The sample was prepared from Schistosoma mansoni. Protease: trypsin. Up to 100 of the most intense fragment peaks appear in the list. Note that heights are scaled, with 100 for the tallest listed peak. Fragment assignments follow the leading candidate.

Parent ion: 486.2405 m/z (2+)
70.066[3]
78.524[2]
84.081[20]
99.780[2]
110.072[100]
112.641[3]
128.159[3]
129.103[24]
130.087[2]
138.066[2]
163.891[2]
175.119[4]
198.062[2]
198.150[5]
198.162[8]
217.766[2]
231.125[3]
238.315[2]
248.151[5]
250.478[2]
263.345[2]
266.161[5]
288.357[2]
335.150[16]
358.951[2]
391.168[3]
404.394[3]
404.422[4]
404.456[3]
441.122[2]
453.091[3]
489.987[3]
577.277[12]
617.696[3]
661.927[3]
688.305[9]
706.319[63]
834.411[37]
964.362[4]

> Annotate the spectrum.
m/z 175.119: y1 +R
m/z 335.150: y2 +C[Carbamidomethyl]
m/z 577.277: y4 +LE
m/z 706.319: y5 +E
m/z 834.411: y6 +K
m/z 266.161: b2 +HK
m/z 688.305: y5-H2O
m/z 248.151: b2-H2O
m/z 84.081: imm(K-NH3)
m/z 110.072: imm(H)

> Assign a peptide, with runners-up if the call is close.
HKELEC[Carbamidomethyl]R
Chance of being right: 99%
Competing matches: n/a

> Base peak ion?
The peak at m/z 110.072 is the ion imm(H), which here means the immonium ion of histidine.

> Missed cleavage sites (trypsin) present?
The sequence shows 1: after K2.

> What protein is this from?
non-specific serine/threonine protein kinase (A0A5K4ELN3), residues 888 to 894; the same sequence is also encoded elsewhere (other genes: 1).

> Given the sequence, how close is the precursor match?
Calculated m/z 486.2400 implies an error of +1.0 ppm.